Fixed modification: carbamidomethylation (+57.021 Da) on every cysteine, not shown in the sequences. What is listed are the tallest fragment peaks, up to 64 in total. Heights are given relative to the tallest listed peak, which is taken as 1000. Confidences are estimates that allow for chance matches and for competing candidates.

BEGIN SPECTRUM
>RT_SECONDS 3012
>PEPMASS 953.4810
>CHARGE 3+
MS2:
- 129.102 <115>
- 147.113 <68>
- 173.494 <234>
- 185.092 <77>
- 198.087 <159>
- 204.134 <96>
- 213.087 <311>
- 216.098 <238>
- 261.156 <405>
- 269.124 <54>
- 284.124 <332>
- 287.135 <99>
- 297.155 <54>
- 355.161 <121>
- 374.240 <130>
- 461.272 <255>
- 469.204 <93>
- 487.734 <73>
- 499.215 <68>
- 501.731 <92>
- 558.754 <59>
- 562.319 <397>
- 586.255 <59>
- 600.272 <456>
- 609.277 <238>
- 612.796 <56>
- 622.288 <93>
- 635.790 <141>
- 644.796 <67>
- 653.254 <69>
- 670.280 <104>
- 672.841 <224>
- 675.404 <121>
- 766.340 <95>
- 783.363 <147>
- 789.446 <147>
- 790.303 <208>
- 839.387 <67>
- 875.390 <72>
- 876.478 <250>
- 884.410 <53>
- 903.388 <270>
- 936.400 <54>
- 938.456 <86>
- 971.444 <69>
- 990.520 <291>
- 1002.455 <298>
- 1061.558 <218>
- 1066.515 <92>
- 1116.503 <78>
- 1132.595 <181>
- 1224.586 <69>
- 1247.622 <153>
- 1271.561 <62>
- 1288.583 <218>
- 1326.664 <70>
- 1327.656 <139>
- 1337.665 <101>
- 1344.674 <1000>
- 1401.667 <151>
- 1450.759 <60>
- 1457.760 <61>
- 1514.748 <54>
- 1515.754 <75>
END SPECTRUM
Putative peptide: TKN(-nh3)GDSGM(ox)LVNTALLPDAANSNITSIGGK
ID confidence: 0.70
Runners-up: none
Measured neutral mass: 2857.421 Da
Fragment ions: 129.102 y1-H2O | 147.113 y1 | 185.092 int(PD-CO) | 198.087 int(NT-H2O) | 204.134 y2 | 213.087 int(PD) | 216.098 int(NT) | 261.156 y3 | 269.124 int(NTA-H2O) | 284.124 int(PDA) | 287.135 int(NTA) | 355.161 int(PDAA) | 374.240 y4 | 461.272 y5 | 469.204 int(PDAAN) | 499.215 b5 | 501.731 b10^2 | 558.754 b11^2 | 562.319 y6 | 600.272 b12-H2O^2 | 609.277 b12^2 | 635.790 b13-H2O^2 | 644.796 b13^2 | 672.841 y14^2 | 675.404 y7 | 789.446 y8 | 790.303 b8 | 839.387 b9-CH4SO | 875.390 a9 | 876.478 y9 | 903.388 b9 | 938.456 b10-CH4SO | 990.520 y10 | 1002.455 b10 | 1061.558 y11 | 1116.503 b11 | 1132.595 y12 | 1224.586 b13-CH4SO | 1247.622 y13 | 1271.561 b13-NH3 | 1288.583 b13 | 1326.664 y14-H2O | 1327.656 y14-NH3 | 1337.665 b14-CH4SO | 1344.674 y14 | 1401.667 b14 | 1450.759 b15-CH4SO | 1457.760 y15 | 1514.748 b15 | 1515.754 b15 iso1

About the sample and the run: The enzyme used for digestion was trypsin. Spectra from Orbitrap Fusion, fragmentation method HCD.